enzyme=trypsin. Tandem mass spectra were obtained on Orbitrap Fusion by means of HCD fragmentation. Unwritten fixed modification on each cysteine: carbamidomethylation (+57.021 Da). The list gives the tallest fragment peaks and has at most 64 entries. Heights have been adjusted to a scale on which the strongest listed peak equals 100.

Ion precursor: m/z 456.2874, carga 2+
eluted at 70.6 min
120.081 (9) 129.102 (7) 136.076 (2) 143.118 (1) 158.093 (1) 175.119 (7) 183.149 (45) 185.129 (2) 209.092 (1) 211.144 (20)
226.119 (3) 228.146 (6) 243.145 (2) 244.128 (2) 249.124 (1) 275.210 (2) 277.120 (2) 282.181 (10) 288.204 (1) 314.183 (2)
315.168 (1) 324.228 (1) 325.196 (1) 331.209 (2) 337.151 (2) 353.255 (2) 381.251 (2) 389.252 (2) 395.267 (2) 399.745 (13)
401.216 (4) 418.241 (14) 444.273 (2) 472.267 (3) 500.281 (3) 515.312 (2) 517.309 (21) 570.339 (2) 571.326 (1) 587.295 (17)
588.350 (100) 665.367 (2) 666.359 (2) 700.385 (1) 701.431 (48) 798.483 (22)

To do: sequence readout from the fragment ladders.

Precursor neutral mass is 910.560 Da (m/z 456.2874, charge state 2+).

In the y series, reading runs from the C-terminus and begins at water plus a proton (19.018):
y1 175.119: +156.101 = R
y? 331.209: +156.090 = a gap that could be R, or G + V
y? 418.241: +87.032 = S
y? 517.309: +99.068 = V
y? 588.350: +71.041 = A
y? 701.431: +113.081 = L/I
y? 798.483: +97.052 = P
Intact peptide (MH+) less the final y ion: 113.08 = L/I

b ladder from the N-terminus, baseline proton = 1.007:
b2 211.144: +210.137 = a gap that could be L/I + P
b3 324.228: +113.084 = L/I
b4 395.267: +71.039 = A

The steps fix LPLAVS[gap 156.090]R, where a mass stands for residues that they leave open. Mass does not tell L from I, so L stands for either.

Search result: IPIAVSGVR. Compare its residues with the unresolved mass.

GV accounts for the 156.090 gap (calc. 156.090).
Its calculated mass is 910.560 Da, and the precursor gives 910.560.

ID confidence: firm
Peak assignments: 175.12: y1 | 331.21: y3 | 418.24: y4 | 517.31: y5 | 588.35: y6 | 701.43: y7 | 798.48: y8 | 399.75: y8 2+ | 211.14: b2 | 324.23: b3 | 395.27: b4 | 158.09: y1-NH3 | 314.18: y3-NH3 | 401.22: y4-NH3 | 500.28: y5-NH3 | 570.34: y6-H2O | 183.15: a2 | 185.13: IA internal | 226.12: VSG-H2O internal | 244.13: VSG internal | 282.18: PIA internal | 315.17: AVSG internal | 381.25: PIAV internal
Another precursor seems to contribute: RAPFDLFENKK (3+), giving 228.15: b2 | 275.21: y2 | 325.20: b3 | 389.25: y3 | 472.27: b4 | 587.30: b5 | 665.37: y5